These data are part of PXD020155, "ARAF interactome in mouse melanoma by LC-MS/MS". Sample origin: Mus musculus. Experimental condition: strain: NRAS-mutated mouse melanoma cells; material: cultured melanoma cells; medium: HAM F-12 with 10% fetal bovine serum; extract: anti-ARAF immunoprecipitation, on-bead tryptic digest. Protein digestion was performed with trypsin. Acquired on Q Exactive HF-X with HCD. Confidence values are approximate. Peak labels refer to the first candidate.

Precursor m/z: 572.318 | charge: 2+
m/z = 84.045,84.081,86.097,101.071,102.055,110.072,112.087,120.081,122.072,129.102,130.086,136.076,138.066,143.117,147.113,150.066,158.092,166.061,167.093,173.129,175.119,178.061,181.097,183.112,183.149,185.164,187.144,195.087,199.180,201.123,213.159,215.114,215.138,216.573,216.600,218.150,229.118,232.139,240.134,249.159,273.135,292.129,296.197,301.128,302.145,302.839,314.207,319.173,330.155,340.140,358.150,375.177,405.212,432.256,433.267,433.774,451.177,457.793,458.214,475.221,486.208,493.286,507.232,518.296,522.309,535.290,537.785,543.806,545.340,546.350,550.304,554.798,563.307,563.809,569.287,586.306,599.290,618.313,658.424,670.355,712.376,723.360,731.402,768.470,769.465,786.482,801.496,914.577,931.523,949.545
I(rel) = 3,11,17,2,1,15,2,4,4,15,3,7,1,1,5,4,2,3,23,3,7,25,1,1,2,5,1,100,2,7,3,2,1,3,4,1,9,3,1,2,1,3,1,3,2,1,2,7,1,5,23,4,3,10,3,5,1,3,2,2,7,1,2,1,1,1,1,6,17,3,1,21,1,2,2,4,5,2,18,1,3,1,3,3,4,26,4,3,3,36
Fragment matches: y1 175.119, y2 232.139, y3 319.173, y4 432.256, y5 545.340, y6 658.424, y7 786.482, y8 949.545, y9^2 543.806, b2 195.087, b3 358.150, b4 486.208, b5 599.290, b6 712.376, y1-NH3 158.092, y2-NH3 215.114, y3-NH3 302.145, y7-H2O 768.470, y9-NH3^2 535.290, b3-H2O 340.140, a2 167.093, a3 330.155, a4 458.214, p-H2O^2 563.307, internal LS-CO 173.129, internal LS-H2O 183.112, internal LS 201.123, internal HY-CO 273.135, internal YQ 292.129, internal LLS-H2O 296.197, internal HY 301.128, internal LLS 314.207, internal YQL 405.212, internal YQLL 518.296, Q-NH3 immonium 84.045, L/I immonium 86.097, Q immonium 101.071, H immonium 110.072, R-NH3 immonium 112.087, Y immonium 136.076
Interpretation: GHYQLLLSGR
P(correct): 0.99
Theoretical neutral mass: 1142.6196 Da
Cleavages seen: 9 of 9
Source protein: E3 ubiquitin-protein ligase MYCBP2 (Mycbp2, Q7TPH6)
Position in protein: 62-71
Protein's organism: Mus musculus
Stretches of unproven order: none